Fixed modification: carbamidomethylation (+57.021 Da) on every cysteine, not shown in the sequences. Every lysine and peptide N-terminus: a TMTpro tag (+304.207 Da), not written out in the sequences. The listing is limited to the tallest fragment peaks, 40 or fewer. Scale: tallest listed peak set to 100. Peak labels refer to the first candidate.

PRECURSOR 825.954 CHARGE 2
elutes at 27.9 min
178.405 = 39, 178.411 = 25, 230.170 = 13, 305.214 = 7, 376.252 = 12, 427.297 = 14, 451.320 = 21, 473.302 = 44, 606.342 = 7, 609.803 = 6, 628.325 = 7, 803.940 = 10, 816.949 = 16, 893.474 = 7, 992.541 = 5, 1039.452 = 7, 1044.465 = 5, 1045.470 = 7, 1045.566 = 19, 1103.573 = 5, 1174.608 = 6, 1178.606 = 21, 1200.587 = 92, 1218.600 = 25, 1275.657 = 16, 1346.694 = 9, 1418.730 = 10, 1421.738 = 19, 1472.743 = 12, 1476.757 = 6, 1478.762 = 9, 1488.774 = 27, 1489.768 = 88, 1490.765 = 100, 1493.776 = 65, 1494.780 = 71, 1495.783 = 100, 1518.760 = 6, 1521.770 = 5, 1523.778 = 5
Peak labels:
y1+	451.320
y7+	1045.566
y8+	1174.608
y9+	1275.657
b1+	376.252
b3+	606.342
b6+	893.474
b7+	992.541
b9+	1200.587
precursor-H2O++	816.949
intact tag	305.214
Leading candidate: ATEGMVVADK and a sodium ion in place of a proton (+21.982 Da), position not fixed by the fragments
Confidence: very likely, 90%
Protein match: Proteasome subunit beta type-7 (PSMB7, Q99436); Protein's organism: Homo sapiens; Neutral mass: 1649.893 Da

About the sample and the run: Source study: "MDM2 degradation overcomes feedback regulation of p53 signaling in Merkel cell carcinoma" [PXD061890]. The analysed material came from Homo sapiens. The digesting enzyme was trypsin. Measured on Orbitrap Fusion Lumos (HCD).